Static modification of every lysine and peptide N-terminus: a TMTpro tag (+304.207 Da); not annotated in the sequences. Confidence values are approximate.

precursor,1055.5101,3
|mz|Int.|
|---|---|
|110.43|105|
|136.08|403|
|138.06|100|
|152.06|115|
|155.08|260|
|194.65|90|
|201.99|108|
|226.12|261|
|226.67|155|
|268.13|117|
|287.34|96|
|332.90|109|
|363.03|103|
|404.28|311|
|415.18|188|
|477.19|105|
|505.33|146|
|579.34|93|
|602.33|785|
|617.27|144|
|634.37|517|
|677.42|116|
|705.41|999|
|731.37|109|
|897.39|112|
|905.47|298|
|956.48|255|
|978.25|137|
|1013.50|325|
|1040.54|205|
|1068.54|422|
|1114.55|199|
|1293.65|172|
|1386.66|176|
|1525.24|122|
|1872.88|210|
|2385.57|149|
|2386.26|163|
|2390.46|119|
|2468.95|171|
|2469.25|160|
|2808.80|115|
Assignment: VTEAPCYPGAPSTEASGQTGPQEPTSARA (90%)
Modified residues: only the fixed ones | Calculated monoisotopic mass: 3163.5053 Da | Precursor mass error: +1.0 ppm | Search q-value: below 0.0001 | Protein match: Alpha-taxilin (TXLNA, P40222) | Position in protein: 518-546 | Species: Homo sapiens | Observed mass: 3163.508 Da | Order not fixed by the main ion series: P5-C6, P8-A10, P11-A15, S16-Q18, P21-Q22, P24-A29
Explained peaks: immonium Y (136.08); PG internal (155.08); PQ internal (226.12); b1 (404.28); PSTE internal (415.18); b2 (505.33); y6 (602.33); b3 (634.37); a4 (677.42); b4 (705.41); y7 (731.37); b6 (905.47); y9 (956.48); y10 (1013.50); a7 (1040.54); b7 (1068.54); y11 (1114.55); b10 (1293.65); y14 (1386.66)

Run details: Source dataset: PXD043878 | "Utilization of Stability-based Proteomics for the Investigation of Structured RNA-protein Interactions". Material from Homo sapiens was analysed. Sample conditions: strain: LNCaP; material: nuclear lysate. Proteins were digested with trypsin. The instrument was Orbitrap Exploris 480, and the fragmentation method was HCD.